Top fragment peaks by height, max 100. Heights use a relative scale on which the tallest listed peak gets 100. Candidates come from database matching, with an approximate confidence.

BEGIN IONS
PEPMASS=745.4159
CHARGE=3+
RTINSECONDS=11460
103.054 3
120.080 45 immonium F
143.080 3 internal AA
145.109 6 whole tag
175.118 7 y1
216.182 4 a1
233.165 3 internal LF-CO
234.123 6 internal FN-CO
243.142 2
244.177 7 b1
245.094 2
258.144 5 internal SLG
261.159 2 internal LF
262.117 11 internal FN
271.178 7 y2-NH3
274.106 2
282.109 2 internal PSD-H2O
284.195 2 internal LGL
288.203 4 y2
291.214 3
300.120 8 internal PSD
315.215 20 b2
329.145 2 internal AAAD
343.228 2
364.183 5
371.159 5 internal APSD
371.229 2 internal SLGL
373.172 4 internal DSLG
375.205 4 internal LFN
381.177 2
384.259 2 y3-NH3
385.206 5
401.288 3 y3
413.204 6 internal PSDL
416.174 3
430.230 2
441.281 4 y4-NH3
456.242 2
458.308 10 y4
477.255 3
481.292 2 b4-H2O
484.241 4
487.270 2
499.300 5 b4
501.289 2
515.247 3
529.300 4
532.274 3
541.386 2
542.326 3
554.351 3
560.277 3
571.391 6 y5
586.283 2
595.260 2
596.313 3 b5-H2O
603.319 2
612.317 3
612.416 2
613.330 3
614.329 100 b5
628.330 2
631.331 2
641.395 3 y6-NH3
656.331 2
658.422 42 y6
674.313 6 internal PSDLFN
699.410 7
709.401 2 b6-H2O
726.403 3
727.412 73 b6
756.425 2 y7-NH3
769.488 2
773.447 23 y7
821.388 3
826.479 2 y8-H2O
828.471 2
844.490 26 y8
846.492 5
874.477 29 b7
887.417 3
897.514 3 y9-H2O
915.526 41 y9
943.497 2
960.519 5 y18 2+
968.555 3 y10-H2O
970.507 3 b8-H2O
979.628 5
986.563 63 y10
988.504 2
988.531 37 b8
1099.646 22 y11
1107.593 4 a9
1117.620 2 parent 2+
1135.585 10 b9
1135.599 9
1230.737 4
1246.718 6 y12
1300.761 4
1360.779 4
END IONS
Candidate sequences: {"[iTRAQ4plex]-VAPSDLFNFLAAADSLGLLR": "99%"}
PTMs: an iTRAQ 4-plex tag on the N-terminus
Intensity explained: 83%
Backbone bonds with an ion: 18 of 19
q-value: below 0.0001
From protein: Response regulator (DN052_09230, A0A2W1K1N5)
Position in protein: 328-347
Organism: Acidithiobacillus ferrooxidans
Precursor neutral mass: 2233.226 Da
Residues whose order the peaks leave open: P3-S4

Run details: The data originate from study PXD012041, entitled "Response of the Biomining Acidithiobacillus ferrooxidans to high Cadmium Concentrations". Species of origin: Acidithiobacillus ferrooxidans ATCC 53993. Conditions of this sample: strain: ATCC 53993; material: cells; itraq mix: control (114), adapted to 100 mM CdSO4 (115), 60 min shock in 75 mM CdSO4 (116). The proteins underwent trypsin digestion. The mass spectrometer used for acquisition was TripleTOF 5600.